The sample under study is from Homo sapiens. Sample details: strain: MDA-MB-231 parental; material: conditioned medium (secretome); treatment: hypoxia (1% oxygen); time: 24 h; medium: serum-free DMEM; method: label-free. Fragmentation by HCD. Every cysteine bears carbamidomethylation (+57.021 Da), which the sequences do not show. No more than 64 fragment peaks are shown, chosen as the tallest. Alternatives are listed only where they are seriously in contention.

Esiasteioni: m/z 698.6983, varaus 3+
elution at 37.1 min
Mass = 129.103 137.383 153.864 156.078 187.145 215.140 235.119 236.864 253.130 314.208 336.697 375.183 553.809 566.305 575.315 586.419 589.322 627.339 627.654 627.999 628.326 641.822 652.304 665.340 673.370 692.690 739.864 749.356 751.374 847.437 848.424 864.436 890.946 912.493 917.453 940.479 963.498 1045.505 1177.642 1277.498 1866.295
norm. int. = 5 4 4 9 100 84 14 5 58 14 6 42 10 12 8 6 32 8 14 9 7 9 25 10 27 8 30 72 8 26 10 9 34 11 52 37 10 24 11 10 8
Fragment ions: y(1) at 156.08, y(2) at 253.13, y(7) at 652.30, y(8) at 749.36, y(8)++ at 375.18, y(10) at 917.45, y(12) at 1045.51, y(16)++ at 739.86, y(18)++ at 847.44, y(19)++ at 890.95, y(20)++ at 940.48, b(2) at 215.14, b(3) at 314.21, b(11)++ at 553.81, b(12) at 1177.64, b(12)++ at 589.32, b(14)++ at 673.37, y(2)-H2O at 235.12, a(2) at 187.15, precursor-H2O+++ at 692.69
Peptide: TLVSSKPQAHGAPAPPSGSAPH
Estimated confidence: 0.99
Modified residues: none
Molecular formula: C91H144N28O29
Calculated monoisotopic mass: 2093.0654 Da
Precursor error: +3.7 ppm
Intensity explained: 80%
Bonds covered: 11 of 21
Protein: Pro-adrenomedullin (ADM, P35318)
Residues: 162-183
Taxon: Homo sapiens
Precursor neutral mass: 2093.073 Da
Stretches of unproven order: T1-L2, S5-K6, P7-H10, P13-A14, P16-A20